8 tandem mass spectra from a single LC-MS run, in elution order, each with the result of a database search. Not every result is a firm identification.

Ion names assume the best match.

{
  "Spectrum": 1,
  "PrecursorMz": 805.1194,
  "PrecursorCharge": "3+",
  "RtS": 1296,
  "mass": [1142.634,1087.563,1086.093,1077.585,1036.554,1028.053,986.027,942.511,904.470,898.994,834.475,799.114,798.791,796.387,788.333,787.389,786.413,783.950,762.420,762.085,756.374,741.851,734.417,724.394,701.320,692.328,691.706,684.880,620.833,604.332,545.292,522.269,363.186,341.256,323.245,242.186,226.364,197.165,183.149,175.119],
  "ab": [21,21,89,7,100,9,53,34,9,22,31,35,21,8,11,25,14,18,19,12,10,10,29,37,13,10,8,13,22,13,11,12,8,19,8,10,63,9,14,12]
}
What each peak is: y1 = 175.119 | b2 = 242.186 | b3-H2O = 323.245 | b3 = 341.256 | y11++ = 620.833 | y12++ = 684.880 | y20+++ = 724.394 | y13++ = 734.417 | y21+++ = 762.085 | y21+++ iso1 = 762.420 | y14++ = 783.950 | precursor-H2O+++ = 798.791 | precursor-NH3+++ = 799.114 | y15++ = 834.475 | y16++ = 898.994 | y17++ = 942.511 | y18++ = 986.027 | y19++ = 1036.554 | y20++ = 1086.093 | y21++ = 1142.634
Top candidate: KIVTSSETVVKPMTRPQAVNAR with an M+1 precursor (high)
Modifications: none
Precursor neutral mass: 2412.336 Da (M+1 peak)

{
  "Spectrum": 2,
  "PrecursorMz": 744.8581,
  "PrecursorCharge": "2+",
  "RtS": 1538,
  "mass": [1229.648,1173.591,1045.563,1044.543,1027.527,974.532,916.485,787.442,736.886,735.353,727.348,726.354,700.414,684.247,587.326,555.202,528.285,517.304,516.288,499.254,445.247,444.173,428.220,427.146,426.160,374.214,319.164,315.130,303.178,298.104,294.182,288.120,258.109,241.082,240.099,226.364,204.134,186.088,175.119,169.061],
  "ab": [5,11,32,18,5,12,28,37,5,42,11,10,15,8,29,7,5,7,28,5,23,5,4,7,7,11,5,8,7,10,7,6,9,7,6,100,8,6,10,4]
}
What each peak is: b2-NH3 = 169.061 | y1 = 175.119 | b2 = 186.088 | int. EQ-H2O = 240.099 | int. EQ = 258.109 | b3-NH3 = 298.104 | y2 = 303.178 | b3 = 315.130 | y3 = 374.214 | b4-H2O = 426.160 | b4-NH3 = 427.146 | b4 = 444.173 | y4 = 445.247 | y5 = 516.288 | b5-NH3 = 555.202 | y6 = 587.326 | b6-NH3 = 684.247 | y7 = 700.414 | precursor-H2O++ = 735.353 | y8 = 787.442 | y9 = 916.485 | y10 = 1044.543 | y11 = 1173.591
Top candidate: QGEEQESLAAAAQR with an M+1 precursor (high)
Modifications: none
Precursor neutral mass: 1487.702 Da (M+1 peak)

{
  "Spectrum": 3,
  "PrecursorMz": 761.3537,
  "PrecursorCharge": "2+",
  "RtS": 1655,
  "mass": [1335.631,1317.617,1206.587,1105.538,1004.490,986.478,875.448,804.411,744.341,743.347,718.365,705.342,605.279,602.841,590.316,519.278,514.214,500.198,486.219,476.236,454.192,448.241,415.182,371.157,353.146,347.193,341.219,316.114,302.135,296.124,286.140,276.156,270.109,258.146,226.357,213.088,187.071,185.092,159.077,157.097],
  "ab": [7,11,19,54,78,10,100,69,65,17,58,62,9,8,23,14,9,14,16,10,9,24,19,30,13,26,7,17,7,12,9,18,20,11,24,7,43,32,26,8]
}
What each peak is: a2 = 159.077 | b2 = 187.071 | y2-H2O = 258.146 | y2 = 276.156 | int. AVD = 286.140 | int. TEA = 302.135 | b3 = 316.114 | y3 = 347.193 | int. EAVD = 415.182 | y4 = 448.241 | b5-H2O = 500.198 | y5 = 519.278 | y6 = 590.316 | y7 = 705.342 | y8 = 804.411 | y9 = 875.448 | y10-H2O = 986.478 | y10 = 1004.490 | y11 = 1105.538 | y12 = 1206.587 | y13-H2O = 1317.617 | y13 = 1335.631
Top candidate: GET(fo)TTEAVDAATAEK (fairly high)
Modifications: formylation on T3
Mass error: +5.7 ppm
Precursor neutral mass: 1520.693 Da

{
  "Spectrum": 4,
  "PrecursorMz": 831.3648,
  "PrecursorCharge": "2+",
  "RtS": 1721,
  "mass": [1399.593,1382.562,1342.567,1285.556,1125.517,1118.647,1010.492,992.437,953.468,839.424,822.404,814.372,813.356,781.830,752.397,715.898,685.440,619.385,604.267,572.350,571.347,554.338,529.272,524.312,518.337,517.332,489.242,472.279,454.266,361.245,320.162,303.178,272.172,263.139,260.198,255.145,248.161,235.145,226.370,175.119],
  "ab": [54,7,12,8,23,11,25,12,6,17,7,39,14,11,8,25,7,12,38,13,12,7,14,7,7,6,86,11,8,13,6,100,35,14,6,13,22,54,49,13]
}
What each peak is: a2 = 235.145 | y2 = 248.161 | b2 = 263.139 | b3 = 320.162 | y3 = 361.245 | y4 = 524.312 | y6 = 752.397 | y14++ = 781.830 | y7-NH3 = 822.404 | y7 = 839.424 | y8 = 953.468 | y9 = 1010.492 | y10 = 1125.517 | y11 = 1285.556 | y12 = 1342.567 | y13-NH3 = 1382.562 | y13 = 1399.593
Top candidate: VYGGC(cam)DGNSNNYLTK (high)
Modifications: carbamidomethylation on C5
Mass error: -0.1 ppm
Precursor neutral mass: 1660.715 Da
Peptide ends: one end was not made by the enzyme

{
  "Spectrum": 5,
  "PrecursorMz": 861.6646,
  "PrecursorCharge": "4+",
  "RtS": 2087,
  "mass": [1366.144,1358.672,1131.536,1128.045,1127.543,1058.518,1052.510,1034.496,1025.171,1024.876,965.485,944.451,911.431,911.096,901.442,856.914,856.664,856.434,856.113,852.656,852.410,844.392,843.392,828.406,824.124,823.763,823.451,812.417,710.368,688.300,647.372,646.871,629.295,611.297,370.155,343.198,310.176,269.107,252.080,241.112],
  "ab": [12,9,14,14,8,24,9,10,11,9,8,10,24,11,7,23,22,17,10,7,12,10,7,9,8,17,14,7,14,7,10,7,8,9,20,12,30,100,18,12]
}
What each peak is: a2 = 241.112 | b2 = 269.107 | y2 = 310.176 | int. TLQ = 343.198 | b3 = 370.155 | b5 = 611.297 | b11-NH3++ = 629.295 | b6 = 710.368 | precursor-NH3++++ = 856.664 | precursor-NH3++++ iso1 = 856.914 | y7 = 901.442 | y24+++ = 911.096 | y24+++ iso1 = 911.431 | y18++ = 1034.496 | b19++ = 1058.518 | y20++ = 1127.543 | y20++ iso1 = 1128.045 | y9 = 1131.536 | y24++ = 1366.144
Top candidate: MHTLQVPENHSVALNQTTNGHTESNNYIYK with an M+3 precursor (fairly high)
Modifications: none
Precursor neutral mass: 3442.629 Da (M+3 peak)

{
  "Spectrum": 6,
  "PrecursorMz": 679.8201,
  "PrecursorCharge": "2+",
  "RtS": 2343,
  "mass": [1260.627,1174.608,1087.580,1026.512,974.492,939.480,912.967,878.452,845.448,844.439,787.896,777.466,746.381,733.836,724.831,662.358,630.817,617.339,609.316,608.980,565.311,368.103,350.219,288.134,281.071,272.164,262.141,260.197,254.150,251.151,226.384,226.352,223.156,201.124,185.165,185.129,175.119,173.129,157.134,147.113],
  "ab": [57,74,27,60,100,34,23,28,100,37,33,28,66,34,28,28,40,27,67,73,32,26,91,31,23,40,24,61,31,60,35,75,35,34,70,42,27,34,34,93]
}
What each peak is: y1 = 147.113 | b2 = 281.071 | b3 = 368.103 | y7 = 878.452 | y8-NH3 = 974.492
Top candidate: C(pyrocam)HSLGYNFIHK (very low)
Precursor neutral mass: 1357.626 Da

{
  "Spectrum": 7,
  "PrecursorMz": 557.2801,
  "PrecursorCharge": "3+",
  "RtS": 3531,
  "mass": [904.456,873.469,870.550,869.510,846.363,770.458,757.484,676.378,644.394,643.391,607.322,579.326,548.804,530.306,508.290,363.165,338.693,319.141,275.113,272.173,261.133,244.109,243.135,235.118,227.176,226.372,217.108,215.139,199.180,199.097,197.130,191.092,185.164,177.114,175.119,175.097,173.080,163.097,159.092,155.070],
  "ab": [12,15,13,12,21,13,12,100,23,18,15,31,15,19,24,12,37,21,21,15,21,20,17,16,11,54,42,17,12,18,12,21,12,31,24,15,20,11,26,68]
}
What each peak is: imm W = 159.092 | y1 = 175.119 | y6++ = 338.693 | y4 = 508.290 | y5 = 579.326 | y6 = 676.378 | b7 = 846.363
Top candidate: SEDKEAWFPASFVR with an M+1 precursor (medium)
Precursor neutral mass: 1668.818 Da (M+1 peak)

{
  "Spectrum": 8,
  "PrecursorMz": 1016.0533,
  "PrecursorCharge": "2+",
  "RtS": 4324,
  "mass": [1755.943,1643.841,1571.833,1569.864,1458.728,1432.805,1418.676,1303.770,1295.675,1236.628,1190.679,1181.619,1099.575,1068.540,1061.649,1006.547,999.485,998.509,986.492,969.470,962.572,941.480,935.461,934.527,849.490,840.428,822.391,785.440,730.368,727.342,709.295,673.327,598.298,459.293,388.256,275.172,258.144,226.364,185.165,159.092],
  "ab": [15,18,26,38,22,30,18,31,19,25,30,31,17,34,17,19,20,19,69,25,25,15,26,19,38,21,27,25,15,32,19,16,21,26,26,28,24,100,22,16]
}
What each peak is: y2-NH3 = 258.144 | y2 = 275.172 | y3 = 388.256 | y4 = 459.293 | b5 = 598.298 | b6 = 727.342 | y14++ = 785.440 | b7 = 840.428 | y8 = 849.490 | a8 = 941.480 | y9 = 962.572 | b8 = 969.470 | precursor-H2O++ = 1006.547 | y10 = 1061.649 | b9 = 1068.540 | b10 = 1181.619 | y11 = 1190.679 | b12 = 1295.675 | y12 = 1303.770 | y13 = 1432.805 | b13 = 1458.728 | y14 = 1569.864 | b14 = 1571.833 | b16 = 1755.943
Top candidate: YPTVHEIEVIGGYLALQK with an M+1 precursor (high)
Modifications: none
Precursor neutral mass: 2030.092 Da (M+1 peak)

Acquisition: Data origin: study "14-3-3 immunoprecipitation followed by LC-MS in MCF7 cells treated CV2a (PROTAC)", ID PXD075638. Species: Homo sapiens. Pan-14-3-3 antibody immunoprecipitation from 1 mg lysate on protein A/G magnetic beads, on-bead trypsin digestion, C18 desalting; nanoLC C18 50 cm, 68 min gradient, Orbitrap Exploris 480, DDA HCD positive mode. Sample conditions: strain: MCF7; material: cells; extract: pan-14-3-3 immunoprecipitation. Protease used: trypsin. The instrument in this experiment was Orbitrap Exploris 480; ions were fragmented by HCD.